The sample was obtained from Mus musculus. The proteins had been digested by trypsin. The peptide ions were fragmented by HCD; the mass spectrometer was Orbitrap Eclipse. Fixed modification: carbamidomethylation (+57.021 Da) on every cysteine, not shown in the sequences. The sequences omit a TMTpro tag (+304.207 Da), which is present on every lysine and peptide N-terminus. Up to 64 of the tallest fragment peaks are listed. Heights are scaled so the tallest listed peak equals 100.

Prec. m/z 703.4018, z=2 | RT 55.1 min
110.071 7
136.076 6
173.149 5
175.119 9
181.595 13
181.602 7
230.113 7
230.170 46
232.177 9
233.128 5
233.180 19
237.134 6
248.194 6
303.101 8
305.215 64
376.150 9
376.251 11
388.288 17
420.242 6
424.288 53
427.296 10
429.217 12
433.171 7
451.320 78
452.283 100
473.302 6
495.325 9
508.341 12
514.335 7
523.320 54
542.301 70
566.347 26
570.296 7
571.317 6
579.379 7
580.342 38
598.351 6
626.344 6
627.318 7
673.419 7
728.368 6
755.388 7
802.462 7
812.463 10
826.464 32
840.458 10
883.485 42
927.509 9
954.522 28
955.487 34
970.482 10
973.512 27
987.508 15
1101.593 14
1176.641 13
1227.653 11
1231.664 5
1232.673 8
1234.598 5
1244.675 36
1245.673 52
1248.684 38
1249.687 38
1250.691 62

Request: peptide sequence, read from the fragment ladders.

The precursor appears at m/z 703.4018 with charge 2+; its neutral mass is 1404.789 Da.

y-ion series, C-terminus onward, starting at 19.018 (water plus a proton):
y1 451.320: +432.302 = K(+304.21)
y2 566.347: +115.027 = D
y4 826.464: +260.117 = a gap that may be L/I + M(+15.99), or P + Y (this step gives no order)
y5 883.485: +57.021 = G
y6 954.522: +71.037 = A
Gap between the last y ion and the whole peptide (MH+): 451.27 = F with the terminal +304.21

Beginning at a proton (1.007), read the b ions from the N-terminus:
b1 452.283: +451.276 = F with the terminal +304.21
b2 523.320: +71.037 = A
b3 580.342: +57.022 = G
b5 840.458: +260.116 = a gap that may be L/I + M(+15.99), or P + Y (this step gives no order)
b6 955.487: +115.029 = D
(MH+ - H2O) less the final b ion: 432.30 = K(+304.21)

Together the steps give FAG<gap 260.116>DK, with each open stretch written as its mass.

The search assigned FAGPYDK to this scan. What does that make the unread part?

260.116 = PY (calculated 260.116)
Its calculated mass is 1404.790 Da, and the precursor gives 1404.789.

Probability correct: 0.98
Marked peaks: 136.076 is Y immonium, 305.215 is whole tag, 376.150 is int. PYD, 424.288 is a1, 433.171 is int. GPYD, 451.320 is y1, 452.283 is b1, 495.325 is a2, 523.320 is b2, 566.347 is y2, 580.342 is b3, 812.463 is a5, 826.464 is y4, 840.458 is b5, 883.485 is y5, 954.522 is y6, 955.487 is b6